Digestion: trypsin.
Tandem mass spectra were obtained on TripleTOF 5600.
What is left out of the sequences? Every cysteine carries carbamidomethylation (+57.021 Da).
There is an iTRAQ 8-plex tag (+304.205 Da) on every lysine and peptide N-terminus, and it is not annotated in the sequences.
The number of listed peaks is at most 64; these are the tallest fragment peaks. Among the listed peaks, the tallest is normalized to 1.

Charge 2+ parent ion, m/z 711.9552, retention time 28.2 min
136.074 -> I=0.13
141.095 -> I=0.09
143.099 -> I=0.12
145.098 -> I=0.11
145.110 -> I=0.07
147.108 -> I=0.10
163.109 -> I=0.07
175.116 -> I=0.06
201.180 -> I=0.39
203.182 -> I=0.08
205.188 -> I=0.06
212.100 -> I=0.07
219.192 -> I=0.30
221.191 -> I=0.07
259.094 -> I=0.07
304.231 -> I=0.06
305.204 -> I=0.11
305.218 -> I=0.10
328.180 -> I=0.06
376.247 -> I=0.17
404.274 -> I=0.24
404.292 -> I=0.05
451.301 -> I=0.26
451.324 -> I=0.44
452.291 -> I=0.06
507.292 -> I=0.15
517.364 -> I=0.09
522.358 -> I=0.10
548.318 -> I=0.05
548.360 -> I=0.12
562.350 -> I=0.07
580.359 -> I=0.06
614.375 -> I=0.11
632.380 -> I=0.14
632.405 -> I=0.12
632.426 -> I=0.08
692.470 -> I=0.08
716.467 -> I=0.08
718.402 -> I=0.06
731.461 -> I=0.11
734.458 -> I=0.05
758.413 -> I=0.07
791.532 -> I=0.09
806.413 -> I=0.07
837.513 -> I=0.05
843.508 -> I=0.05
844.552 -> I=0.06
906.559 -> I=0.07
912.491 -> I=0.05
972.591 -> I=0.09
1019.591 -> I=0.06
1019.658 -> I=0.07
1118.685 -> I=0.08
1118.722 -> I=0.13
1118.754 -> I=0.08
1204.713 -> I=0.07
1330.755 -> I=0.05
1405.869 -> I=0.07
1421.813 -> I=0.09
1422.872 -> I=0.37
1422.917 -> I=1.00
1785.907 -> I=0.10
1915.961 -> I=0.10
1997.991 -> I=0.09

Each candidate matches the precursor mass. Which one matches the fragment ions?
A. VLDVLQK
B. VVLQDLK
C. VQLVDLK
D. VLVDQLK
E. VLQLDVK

A
b and y ions with a match: 11 for A, 4 for B, 4 for C, 8 for D and 6 for E.

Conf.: 0.99
Ion assignments: 404.274 b1 | 451.324 y1 | 517.364 b2 | 562.350 y2-NH3 | 614.375 b3-H2O | 632.380 b3 | 692.470 y3 | 731.461 b4 | 791.532 y4 | 844.552 b5 | 906.559 y5 | 972.591 b6 | 1019.658 y6 | 1422.917 precursor